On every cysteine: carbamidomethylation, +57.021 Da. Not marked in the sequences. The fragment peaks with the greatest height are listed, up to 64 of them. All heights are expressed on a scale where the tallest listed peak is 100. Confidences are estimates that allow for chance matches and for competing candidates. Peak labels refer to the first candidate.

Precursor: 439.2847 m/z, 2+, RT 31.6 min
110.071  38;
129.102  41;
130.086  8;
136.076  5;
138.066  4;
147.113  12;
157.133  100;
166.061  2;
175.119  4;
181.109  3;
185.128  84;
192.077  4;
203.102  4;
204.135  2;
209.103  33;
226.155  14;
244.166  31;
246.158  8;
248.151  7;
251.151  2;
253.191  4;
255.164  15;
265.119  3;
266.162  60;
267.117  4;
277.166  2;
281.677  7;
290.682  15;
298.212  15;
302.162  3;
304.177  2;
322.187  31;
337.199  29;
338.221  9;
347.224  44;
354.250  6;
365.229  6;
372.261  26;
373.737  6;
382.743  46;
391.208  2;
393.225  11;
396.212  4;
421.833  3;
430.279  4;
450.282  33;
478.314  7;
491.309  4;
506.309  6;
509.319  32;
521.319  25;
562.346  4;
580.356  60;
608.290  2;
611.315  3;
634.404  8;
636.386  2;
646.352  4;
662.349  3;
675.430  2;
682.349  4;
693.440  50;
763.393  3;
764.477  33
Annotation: 110.071: imm(H), 129.102: y1-H2O, 130.086: y1-NH3, 147.113: y1, 157.133: a2, 181.109: internal-AH-CO, 185.128: b2, 209.103: internal-AH, 226.155: y2-H2O, 244.166: y2, 255.164: y4 2+, 266.162: internal-HK, 290.682: y5 2+, 298.212: b3, 322.187: internal-LAH, 337.199: internal-AHK, 347.224: y6 2+, 354.250: y3-H2O, 372.261: y3, 382.743: y7 2+, 393.225: internal-ALAH, 430.279: precursor-H2O 2+, 450.282: internal-LAHK, 478.314: a5, 491.309: y4-H2O, 506.309: b5, 509.319: y4, 580.356: y5, 634.404: b6, 693.440: y6, 764.477: y7
Call: LALAHKPK 0.99
Molecular formula: C41H72N12O9; Calculated mass: 876.5545 Da; Precursor mass error: +0.4 ppm; Share of listed intensity explained: 86%; Cleavages seen: 7 of 7; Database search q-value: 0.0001; Species: Dehalobacter restrictus; Neutral mass: 876.555 Da; Order not shown by the fragments: none

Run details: Sampled organism(s): Dehalobacter restrictus. Enzyme used for proteolysis: trypsin. Run on Orbitrap Exploris 480, fragmented with HCD.